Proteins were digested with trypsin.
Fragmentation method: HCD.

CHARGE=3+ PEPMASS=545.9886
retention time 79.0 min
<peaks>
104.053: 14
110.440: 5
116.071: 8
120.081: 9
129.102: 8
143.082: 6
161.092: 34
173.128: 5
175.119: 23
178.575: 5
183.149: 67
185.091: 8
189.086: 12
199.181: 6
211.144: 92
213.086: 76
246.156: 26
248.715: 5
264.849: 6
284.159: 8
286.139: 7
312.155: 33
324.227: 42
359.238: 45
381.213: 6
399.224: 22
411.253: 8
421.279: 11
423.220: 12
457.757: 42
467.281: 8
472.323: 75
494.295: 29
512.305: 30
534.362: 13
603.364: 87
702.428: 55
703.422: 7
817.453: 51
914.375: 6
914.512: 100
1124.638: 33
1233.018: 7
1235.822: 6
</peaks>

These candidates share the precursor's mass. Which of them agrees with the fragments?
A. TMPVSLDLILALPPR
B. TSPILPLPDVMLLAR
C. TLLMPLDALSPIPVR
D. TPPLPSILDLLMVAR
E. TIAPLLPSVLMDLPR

TSPILPLPDVMLLAR (B).

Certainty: 99%
Explained peaks: 914.512 [y8], 211.144 [int PI], 603.364 [y5], 213.086 [int PD], 472.323 [y4], 183.149 [int PI-CO], 702.428 [y6], 817.453 [y7], 359.238 [y3], 324.227 [int PIL], 457.757 [y8 2+], 161.092 [a2], 1124.638 [y10], 312.155 [int PDV], 512.305 [b5], 494.295 [b5-H2O], 246.156 [y2], 175.119 [y1], 399.224 [b4], 104.053 [imm(M)], 534.362 [int PILPL], 423.220 [int PLPD], 189.086 [b2], 421.279 [int PILP], 185.091 [int SP], 286.139 [b3], 381.213 [b4-H2O]